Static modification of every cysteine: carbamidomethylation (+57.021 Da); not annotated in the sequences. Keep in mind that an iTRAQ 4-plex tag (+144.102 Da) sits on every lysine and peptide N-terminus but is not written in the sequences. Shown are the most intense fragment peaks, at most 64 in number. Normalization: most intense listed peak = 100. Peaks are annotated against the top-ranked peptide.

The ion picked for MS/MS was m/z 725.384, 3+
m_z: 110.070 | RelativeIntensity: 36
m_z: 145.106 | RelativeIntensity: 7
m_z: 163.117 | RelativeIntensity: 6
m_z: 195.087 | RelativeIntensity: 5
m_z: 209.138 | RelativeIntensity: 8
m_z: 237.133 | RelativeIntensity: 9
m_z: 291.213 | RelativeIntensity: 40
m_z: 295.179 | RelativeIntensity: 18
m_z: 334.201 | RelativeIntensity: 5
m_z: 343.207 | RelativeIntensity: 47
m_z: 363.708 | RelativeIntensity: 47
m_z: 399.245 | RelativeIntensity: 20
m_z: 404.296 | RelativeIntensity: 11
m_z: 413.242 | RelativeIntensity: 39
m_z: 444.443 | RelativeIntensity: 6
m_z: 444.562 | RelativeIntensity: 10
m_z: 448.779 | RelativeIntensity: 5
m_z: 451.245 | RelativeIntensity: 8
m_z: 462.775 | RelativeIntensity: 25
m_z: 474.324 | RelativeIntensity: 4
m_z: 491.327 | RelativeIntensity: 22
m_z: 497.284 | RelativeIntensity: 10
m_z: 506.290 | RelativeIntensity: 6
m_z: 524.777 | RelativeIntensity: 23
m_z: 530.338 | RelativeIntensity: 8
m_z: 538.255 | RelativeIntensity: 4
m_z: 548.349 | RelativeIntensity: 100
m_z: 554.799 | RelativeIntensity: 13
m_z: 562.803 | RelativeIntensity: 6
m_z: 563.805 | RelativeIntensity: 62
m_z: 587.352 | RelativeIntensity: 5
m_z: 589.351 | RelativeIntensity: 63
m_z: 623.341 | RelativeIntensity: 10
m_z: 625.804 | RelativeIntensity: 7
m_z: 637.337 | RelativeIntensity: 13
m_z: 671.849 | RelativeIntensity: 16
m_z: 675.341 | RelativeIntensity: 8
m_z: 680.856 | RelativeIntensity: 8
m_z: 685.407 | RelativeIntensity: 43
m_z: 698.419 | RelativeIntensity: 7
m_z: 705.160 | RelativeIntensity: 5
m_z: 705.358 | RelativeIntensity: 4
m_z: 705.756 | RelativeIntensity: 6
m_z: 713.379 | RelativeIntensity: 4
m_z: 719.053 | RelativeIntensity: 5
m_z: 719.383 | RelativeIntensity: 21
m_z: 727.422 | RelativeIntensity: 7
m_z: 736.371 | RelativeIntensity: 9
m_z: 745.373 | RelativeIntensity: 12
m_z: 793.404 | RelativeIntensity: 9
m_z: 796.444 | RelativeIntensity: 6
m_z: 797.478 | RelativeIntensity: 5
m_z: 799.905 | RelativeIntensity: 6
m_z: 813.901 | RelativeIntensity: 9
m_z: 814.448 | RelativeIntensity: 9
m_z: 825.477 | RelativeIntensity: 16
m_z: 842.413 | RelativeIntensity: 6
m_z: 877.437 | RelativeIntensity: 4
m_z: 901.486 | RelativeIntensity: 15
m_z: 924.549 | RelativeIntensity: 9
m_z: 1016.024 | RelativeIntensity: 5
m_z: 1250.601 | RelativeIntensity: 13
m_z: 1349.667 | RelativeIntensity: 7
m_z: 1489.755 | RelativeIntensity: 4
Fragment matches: 548.349 [y(4)] | 589.351 [b(3)] | 563.805 [b(8)++] | 343.207 [y(5)++] | 363.708 [b(4)++] | 685.407 [y(5)] | 291.213 [y(1)] | 413.242 [b(5)++] | 110.070 [imm(H)] | 462.775 [b(6)++] | 524.777 [y(8)++] | 491.327 [y(3)] | 719.383 [prec-H2O+++] | 295.179 [b(3)++] | 671.849 [b(10)-H2O++] | 825.477 [b(5)] | 901.486 [y(7)] | 637.337 [b(9)++] | 554.799 [b(8)-H2O++] | 1250.601 [y(10)] | 745.373 [b(11)++] | 404.296 [y(2)] | 497.284 [b(7)-H2O++] | 237.133 [int HV] | 924.549 [b(6)] | 814.448 [y(6)] | 793.404 [y(13)++] | 813.901 [b(12)++] | 736.371 [b(11)-H2O++] | 209.138 [int HV-CO] | 675.341 [y(11)++] | 530.338 [y(4)-H2O] | 451.245 [y(7)++] | 680.856 [b(10)++] | 625.804 [y(10)++] | 1349.667 [y(11)] | 145.106 [cleaved tag] | 506.290 [b(7)++] | 796.444 [y(6)-H2O] | 842.413 [b(13)++] | 195.087 [int HG] | 797.478 [a(5)] | 334.201 [y(5)-H2O++] | 1489.755 [b(11)] | 474.324 [b(2)]
Shortlist: {"GKDHVVSDFSEHGSLK": "fairly confident"}
Theoretical neutral mass: 2173.1493 Da | Intensity explained: 87% | Bond coverage: 14 of 15 | From protein: Delta-1-pyrroline-5-carboxylate synthase (ALDH18A1, P54886) | Position in protein: 766-781 | Protein's organism: Homo sapiens | Precursor neutral mass: 2173.130 Da

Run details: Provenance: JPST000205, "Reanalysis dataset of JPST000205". Organism: Homo sapiens. The sample: strain: HCT116; material: cells; health: colorectal cancer; itraq mix: metastatic clone (116, 117) vs non-metastatic parent clone (114, 115). The protease used was trypsin. Instrument of acquisition: LTQ Orbitrap Velos.